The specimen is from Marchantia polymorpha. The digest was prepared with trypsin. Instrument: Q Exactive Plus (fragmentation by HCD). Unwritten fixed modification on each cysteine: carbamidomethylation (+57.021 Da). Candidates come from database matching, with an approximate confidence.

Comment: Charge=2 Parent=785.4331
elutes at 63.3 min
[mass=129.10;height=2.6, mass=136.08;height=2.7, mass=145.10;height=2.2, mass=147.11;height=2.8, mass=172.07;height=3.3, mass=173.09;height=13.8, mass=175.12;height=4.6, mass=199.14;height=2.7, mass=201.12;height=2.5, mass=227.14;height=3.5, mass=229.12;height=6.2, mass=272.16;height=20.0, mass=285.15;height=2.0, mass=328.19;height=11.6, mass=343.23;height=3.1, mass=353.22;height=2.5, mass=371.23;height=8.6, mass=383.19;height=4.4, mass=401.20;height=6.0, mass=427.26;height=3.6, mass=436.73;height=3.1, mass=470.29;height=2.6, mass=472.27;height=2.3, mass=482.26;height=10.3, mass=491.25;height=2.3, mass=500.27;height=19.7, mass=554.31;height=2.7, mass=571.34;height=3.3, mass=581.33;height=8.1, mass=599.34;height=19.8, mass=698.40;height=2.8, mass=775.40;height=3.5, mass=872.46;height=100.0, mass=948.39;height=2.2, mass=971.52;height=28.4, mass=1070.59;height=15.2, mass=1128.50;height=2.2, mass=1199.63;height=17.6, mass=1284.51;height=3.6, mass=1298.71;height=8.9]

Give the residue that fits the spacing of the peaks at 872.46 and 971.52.
The residue mass of valine (V) is 99.07, which matches the gap of 99.06.

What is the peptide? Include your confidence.
TAVVEVVPGQVGTTGR
Estimated probability: 99%
Competing matches: none close

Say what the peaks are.
145.10 [a2], 173.09 [b2], 175.12 [y1], 199.14 [internal VV], 201.12 [internal VE-CO], 229.12 [internal VE], 272.16 [b3], 285.15 [internal GQV], 328.19 [internal VVE], 343.23 [a4], 353.22 [b4-H2O], 371.23 [b4], 427.26 [internal VVEV], 436.73 [y9 2+], 472.27 [a5], 482.26 [b5-H2O], 491.25 [y5], 500.27 [b5], 571.34 [a6], 581.33 [b6-H2O], 599.34 [b6], 698.40 [b7], 775.40 [y8], 872.46 [y9], 971.52 [y10], 1070.59 [y11], 1199.63 [y12], 1298.71 [y13]

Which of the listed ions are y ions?
y1, y5, y8, y9, y10, y11, y12 and y13.

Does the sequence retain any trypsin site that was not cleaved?
Zero.

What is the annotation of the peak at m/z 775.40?
The peak at m/z 775.40 belongs to y8, i.e. the last 8 residues (GQVGTTGR), charge 1+.